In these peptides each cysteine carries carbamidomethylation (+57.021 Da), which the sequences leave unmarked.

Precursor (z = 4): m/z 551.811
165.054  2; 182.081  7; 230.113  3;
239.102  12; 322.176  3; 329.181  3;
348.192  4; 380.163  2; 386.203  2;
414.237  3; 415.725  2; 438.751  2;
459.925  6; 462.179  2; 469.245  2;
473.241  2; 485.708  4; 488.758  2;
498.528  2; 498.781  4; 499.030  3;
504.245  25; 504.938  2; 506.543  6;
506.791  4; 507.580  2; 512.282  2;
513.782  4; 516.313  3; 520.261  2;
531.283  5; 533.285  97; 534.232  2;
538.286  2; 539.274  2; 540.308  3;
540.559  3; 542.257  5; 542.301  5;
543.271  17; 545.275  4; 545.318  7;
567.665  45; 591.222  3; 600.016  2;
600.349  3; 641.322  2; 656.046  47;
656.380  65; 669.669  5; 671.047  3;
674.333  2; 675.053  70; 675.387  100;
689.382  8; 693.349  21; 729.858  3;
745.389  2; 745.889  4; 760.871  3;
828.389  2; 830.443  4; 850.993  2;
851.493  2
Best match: RVSINEVSKHNIPLIPPAGY
Est. probability: 0.90
Modifications: none; Elemental formula: C100H162N28O28; Measured neutral mass: 2203.215 Da
What each peak is:
182.08  y1
239.10  y2
414.24  int(VSIN)
459.93  b12 3+
498.78  b9-NH3 2+
504.25  y5
567.67  b15 3+
600.02  b16 3+
600.35  b16 3+ isotope
656.05  b18 3+
656.38  b18 3+ isotope
675.05  b19 3+
675.39  b19 3+ isotope
689.38  b12 2+
850.99  b15 2+
851.49  b15 2+ isotope

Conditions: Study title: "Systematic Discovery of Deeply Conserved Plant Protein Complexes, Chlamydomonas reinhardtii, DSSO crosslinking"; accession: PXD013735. Source species: Chlamydomonas reinhardtii. Sample conditions: run type: fraction series; strain: UTEX 90; material: whole-cell native extract; treatment: DSSO crosslinking (0.5 mM, 1 hour); extract: size exclusion chromatography fraction of native extract; fraction: SEC fraction 6. Enzymatic digestion was performed using chymotrypsin. These are CID spectra acquired on Orbitrap Fusion Lumos.